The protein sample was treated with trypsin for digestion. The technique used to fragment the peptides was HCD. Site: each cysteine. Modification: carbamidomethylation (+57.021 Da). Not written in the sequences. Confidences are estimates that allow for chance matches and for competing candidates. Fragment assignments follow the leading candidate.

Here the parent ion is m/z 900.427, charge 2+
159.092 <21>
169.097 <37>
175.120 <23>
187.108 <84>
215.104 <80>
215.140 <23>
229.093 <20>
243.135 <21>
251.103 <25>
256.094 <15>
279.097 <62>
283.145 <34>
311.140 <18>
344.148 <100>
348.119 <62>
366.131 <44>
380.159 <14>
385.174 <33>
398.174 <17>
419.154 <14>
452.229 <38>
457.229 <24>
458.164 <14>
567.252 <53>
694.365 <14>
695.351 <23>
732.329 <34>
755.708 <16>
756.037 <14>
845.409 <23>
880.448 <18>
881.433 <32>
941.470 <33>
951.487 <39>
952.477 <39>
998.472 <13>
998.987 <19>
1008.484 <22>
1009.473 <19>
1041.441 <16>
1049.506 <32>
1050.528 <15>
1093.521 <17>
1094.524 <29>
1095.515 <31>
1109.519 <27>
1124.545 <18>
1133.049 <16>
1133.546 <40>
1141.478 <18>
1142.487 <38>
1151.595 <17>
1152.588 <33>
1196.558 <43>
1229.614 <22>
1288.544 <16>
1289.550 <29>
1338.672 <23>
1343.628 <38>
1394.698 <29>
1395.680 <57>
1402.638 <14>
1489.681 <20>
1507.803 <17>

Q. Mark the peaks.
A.
344.148 b(3)
187.108 a(2)
215.104 b(2)
1196.558 y(10)
1343.628 y(11)
732.329 y(6)
1109.519 y(9)
457.229 b(4)
845.409 y(7)
1008.484 y(8)
1050.528 b(9)-H2O

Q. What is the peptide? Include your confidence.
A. DVELFSTYINNNNEK
Estimated confidence: secure
Likely also present: YDSAPATDGSGTALGWTVAWKNNYR/3 at m/z 901.09, with y(1) 175.120, b(2) 279.097, b(3) 366.131, y(3) 452.229, y(5) 694.365, y(6) 880.448, y(7) 951.487, y(9) 1151.595, y(11) 1394.698